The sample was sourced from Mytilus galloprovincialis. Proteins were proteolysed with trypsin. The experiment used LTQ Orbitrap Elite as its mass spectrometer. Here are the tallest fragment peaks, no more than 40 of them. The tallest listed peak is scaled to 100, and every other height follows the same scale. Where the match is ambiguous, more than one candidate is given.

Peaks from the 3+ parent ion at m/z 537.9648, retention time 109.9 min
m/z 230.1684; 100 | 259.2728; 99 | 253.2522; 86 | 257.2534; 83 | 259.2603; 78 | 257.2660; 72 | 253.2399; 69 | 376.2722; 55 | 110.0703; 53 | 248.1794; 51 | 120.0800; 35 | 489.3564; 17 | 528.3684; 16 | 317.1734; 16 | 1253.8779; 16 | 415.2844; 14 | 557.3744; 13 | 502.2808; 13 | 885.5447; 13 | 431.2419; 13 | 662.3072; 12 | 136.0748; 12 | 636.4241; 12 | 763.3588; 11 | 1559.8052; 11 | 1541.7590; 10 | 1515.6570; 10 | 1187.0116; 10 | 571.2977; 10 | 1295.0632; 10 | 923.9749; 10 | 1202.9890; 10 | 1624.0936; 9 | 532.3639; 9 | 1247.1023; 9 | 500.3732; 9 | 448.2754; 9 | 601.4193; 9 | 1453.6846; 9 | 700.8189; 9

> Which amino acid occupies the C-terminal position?
The residue is lysine (K).

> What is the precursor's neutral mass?
Neutral mass = 3 × (m/z − 1.00728) = 1610.873 Da.

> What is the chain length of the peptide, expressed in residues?
12 residues in total.

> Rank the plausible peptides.
[+229.1629]-SGGAC[+57.0215]TAAAFLK[+229.1629], probability 0.99

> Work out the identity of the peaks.
immonium F 120.0800, whole tag 230.1684, y1 376.2722, b3 431.2419, y2 489.3564, b4 502.2808, y3 636.4241, b5 662.3072, b6 763.3588

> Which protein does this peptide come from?
Cytosol aminopeptidase (MGAL_10B092340A, A0A8B6DRY9), residues 480 to 491.

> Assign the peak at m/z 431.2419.
The peak at m/z 431.2419 is the ion b3, which here means the first 3 residues (SGG), charge 1+.